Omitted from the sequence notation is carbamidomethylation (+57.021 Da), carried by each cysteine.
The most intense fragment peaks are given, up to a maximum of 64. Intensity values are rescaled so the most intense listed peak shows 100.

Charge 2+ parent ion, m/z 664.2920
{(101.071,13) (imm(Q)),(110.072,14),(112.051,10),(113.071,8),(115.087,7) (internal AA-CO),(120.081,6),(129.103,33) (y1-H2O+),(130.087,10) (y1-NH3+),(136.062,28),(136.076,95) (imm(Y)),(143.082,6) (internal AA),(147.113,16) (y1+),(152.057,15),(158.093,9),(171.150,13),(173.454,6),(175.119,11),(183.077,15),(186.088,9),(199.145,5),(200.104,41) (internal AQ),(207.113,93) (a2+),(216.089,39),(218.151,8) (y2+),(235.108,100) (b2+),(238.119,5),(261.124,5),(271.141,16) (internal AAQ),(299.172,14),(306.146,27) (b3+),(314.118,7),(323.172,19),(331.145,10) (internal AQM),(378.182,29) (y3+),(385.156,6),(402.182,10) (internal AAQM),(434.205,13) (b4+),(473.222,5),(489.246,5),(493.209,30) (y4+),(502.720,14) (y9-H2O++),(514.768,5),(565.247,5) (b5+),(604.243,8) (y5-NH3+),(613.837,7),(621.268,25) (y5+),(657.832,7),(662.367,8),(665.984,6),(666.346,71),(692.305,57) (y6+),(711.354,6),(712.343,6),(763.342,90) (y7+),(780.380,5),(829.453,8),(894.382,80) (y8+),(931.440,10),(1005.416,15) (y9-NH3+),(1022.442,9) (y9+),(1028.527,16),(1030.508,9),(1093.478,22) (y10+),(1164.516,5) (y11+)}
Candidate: YAAQMAAQDCAK (almost certain, 99%)
Modifications: only the fixed ones; Molecular formula: C54H86N16O19S2; Calculated monoisotopic mass: 1326.5697 Da; Mass error: -0.2 ppm; Intensity explained: 68%; Observed mass: 1326.569 Da; Order not fixed by the main ion series: none

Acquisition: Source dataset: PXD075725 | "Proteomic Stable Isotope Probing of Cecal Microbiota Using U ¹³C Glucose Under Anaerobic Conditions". Sample conditions: organism: mouse cecal microbiota; treatment: 100% U-13C glucose labelling; medium: deoxygenated M9 medium with 0.3 g/L sodium thioglycolate; setting: anaerobic incubation. The enzyme used for digestion was trypsin. Spectra were recorded on Orbitrap Fusion Lumos using HCD fragmentation.